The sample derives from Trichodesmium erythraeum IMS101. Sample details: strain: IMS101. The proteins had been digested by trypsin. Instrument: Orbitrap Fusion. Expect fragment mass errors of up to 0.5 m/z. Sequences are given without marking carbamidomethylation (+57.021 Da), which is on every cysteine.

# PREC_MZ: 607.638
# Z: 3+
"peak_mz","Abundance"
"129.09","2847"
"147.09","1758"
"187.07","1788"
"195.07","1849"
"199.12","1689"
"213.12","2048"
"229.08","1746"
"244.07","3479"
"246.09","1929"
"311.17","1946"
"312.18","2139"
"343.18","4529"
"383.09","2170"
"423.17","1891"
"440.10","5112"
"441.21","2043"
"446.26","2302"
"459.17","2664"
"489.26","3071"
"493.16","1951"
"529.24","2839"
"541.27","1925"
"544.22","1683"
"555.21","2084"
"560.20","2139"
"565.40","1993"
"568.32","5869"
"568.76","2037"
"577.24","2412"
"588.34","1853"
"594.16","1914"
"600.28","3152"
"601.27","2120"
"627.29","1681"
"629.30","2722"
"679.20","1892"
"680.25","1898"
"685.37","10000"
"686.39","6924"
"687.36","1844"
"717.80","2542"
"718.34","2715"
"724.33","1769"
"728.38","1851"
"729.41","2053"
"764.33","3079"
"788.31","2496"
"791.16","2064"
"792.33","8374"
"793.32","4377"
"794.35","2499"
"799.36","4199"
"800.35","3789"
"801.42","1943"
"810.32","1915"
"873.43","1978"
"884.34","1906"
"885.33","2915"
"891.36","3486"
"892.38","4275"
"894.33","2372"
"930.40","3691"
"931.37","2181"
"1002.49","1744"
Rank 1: YTHGYGLVMNPVNEVK
Conf.: 0.99
PTMs: none
Chemical formula: C82H125N21O24S
Theoretical neutral mass: 1819.8927 Da
Matched intensity: 41%
Bonds covered: 12 of 15
Protein match: UPF0182 protein Tery_4385 (Tery_4385, Q10WK0)
Residues: 419-434
Protein's organism: Trichodesmium erythraeum
Precursor neutral mass: 1819.892 Da
Order not fixed by the main ion series: Y1-G4
Fragment matches: 129.09 -> y1-H2O+ | 147.09 -> y1+ | 229.08 -> y2-NH3+ | 246.09 -> y2+ | 343.18 -> y6++ | 446.26 -> b8++ | 459.17 -> b4+ | 489.26 -> y4+ | 568.76 -> b10++ | 588.34 -> y5+ | 600.28 -> y11++ | 679.20 -> b6+ | 685.37 -> y6+ | 724.33 -> b13++ | 788.31 -> b14++ | 792.33 -> b7+ | 793.32 -> b7+ isotope | 799.36 -> y7+ | 873.43 -> b8-H2O+ | 891.36 -> b8+ | 930.40 -> y8+ | 931.37 -> y8+ isotope